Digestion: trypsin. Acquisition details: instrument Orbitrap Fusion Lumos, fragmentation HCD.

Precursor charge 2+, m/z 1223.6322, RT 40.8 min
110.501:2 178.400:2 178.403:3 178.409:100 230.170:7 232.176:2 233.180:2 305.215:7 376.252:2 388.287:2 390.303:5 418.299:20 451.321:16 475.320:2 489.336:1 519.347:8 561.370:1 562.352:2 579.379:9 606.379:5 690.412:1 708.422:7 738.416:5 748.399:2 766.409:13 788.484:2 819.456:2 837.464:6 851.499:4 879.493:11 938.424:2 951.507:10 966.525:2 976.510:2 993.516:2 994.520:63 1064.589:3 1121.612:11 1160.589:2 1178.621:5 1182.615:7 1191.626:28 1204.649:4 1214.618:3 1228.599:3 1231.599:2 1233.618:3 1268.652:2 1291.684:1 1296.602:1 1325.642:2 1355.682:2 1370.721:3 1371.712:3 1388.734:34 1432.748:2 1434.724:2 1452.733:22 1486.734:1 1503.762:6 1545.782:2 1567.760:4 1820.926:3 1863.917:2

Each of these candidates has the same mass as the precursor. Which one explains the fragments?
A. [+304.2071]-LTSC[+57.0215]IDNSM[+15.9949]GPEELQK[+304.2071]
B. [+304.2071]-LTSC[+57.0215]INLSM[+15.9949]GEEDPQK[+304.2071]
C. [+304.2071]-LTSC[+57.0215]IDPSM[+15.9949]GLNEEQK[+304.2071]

Option C, [+304.2071]-LTSC[+57.0215]IDPSM[+15.9949]GLNEEQK[+304.2071].

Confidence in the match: 99%
Annotated peaks: 451.321 -> y1, 579.379 -> y2, 708.422 -> y3, 837.464 -> y4, 951.507 -> y5, 1064.589 -> y6, 1121.612 -> y7, 1268.652 -> y8, 1355.682 -> y9, 1452.733 -> y10, 1567.760 -> y11, 418.299 -> b1, 519.347 -> b2, 606.379 -> b3, 766.409 -> b4, 879.493 -> b5, 994.520 -> b6, 1325.642 -> b9, 561.370 -> y2-H2O, 562.352 -> y2-NH3, 690.412 -> y3-H2O, 819.456 -> y4-H2O, 1204.649 -> y8-CH4SO, 1291.684 -> y9-CH4SO, 1388.734 -> y10-CH4SO, 1434.724 -> y10-H2O, 1503.762 -> y11-CH4SO, 1863.917 -> y14-CH4SO, 748.399 -> b4-H2O, 976.510 -> b6-H2O, 1160.589 -> b8-H2O, 1545.782 -> b12-CH4SO, 390.303 -> a1, 738.416 -> a4, 851.499 -> a5, 966.525 -> a6, 1191.626 -> prec-CH4SO²⁺, 1214.618 -> prec-H2O²⁺, 305.215 -> whole tag